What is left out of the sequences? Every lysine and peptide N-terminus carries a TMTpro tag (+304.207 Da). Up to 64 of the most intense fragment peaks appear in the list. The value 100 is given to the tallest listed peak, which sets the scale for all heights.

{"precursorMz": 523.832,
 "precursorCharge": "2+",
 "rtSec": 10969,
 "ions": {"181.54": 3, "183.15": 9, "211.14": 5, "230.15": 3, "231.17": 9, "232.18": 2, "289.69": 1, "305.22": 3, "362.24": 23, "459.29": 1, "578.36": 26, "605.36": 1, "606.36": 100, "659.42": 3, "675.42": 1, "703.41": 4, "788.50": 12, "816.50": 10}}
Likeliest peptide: GPFPIIV, 0.99
PTMs: only the fixed ones; Elemental formula: C46[13C]7H84N8[15N]2O11; Monoisotopic mass: 1045.6497 Da; Intensity explained: 94%; Bond coverage: 5 of 6; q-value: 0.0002; From protein: Beta-casein (CSN2, P02666); Location: 218-224; Precursor neutral mass: 1045.649 Da
Assignments: internal-PI-28 = 183.15; internal-PI = 211.14; y2 = 231.17; tag ion = 305.22; b1 = 362.24; b2 = 459.29; a3 = 578.36; b3 = 606.36; a4 = 675.42; b4 = 703.41; a5 = 788.50; b5 = 816.50

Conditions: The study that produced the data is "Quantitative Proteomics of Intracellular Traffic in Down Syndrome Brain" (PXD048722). The sample under study is from Mus musculus. The sample: strain: Ts65Dn x B6C3F1 offspring; material: cerebral cortex synaptic fraction; extract: Triton-insoluble synaptic fraction. Proteins were subjected to digestion with trypsin. Data were collected on Orbitrap Fusion.